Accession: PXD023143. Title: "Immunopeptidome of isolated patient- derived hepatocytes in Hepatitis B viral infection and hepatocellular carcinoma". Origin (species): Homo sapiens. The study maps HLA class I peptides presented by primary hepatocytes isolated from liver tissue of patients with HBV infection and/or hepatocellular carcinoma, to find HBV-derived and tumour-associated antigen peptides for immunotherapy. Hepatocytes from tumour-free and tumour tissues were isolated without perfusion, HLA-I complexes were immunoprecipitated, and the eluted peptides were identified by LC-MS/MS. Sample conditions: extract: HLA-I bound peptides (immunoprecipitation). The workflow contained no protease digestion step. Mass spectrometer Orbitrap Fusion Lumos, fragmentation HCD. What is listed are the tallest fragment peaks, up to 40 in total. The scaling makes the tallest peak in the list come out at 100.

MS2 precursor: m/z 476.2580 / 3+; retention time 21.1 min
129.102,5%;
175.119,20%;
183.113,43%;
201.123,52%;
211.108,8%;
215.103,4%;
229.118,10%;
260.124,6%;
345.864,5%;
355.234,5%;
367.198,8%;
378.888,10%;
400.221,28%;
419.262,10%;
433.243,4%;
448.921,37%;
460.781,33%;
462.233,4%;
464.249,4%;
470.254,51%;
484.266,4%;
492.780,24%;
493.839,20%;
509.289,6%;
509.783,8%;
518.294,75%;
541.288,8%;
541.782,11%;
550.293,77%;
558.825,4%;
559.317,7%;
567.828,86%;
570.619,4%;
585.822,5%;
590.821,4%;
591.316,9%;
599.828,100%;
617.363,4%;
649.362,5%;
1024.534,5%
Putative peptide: EVVDM(ox)QKRLHR
P(correct): 0.99
Molecular formula: C59H103N21O18S
Theoretical neutral mass: 1425.7511 Da
Share of listed intensity explained: 79%
Bond coverage: 7 of 10
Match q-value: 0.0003
Taxon: Homo sapiens
Precursor neutral mass: 1425.752 Da
Peaks accounted for:
129.102,5% ?;
175.119,20% y1;
183.113,43% ?;
201.123,52% a2;
211.108,8% b2-H2O;
215.103,4% int VD;
229.118,10% b2;
260.124,6% ?;
345.864,5% ?;
355.234,5% y5^2;
367.198,8% y8^3;
378.888,10% ?;
400.221,28% y9^3;
419.262,10% y6^2;
433.243,4% y10^3;
448.921,37% ?;
460.781,33% y7-CH4SO^2;
462.233,4% ?;
464.249,4% ?;
470.254,51% parent-H2O^3;
484.266,4% y7-NH3^2;
492.780,24% y7^2;
493.839,20% ?;
509.289,6% ?;
509.783,8% ?;
518.294,75% y8-CH4SO^2;
541.288,8% y8-H2O^2;
541.782,11% y8-NH3^2;
550.293,77% y8^2;
558.825,4% ?;
559.317,7% ?;
567.828,86% y9-CH4SO^2;
570.619,4% ?;
585.822,5% ?;
590.821,4% y9-H2O^2;
591.316,9% y9-NH3^2;
599.828,100% y9^2;
617.363,4% y10-CH4SO^2;
649.362,5% y10^2;
1024.534,5% ?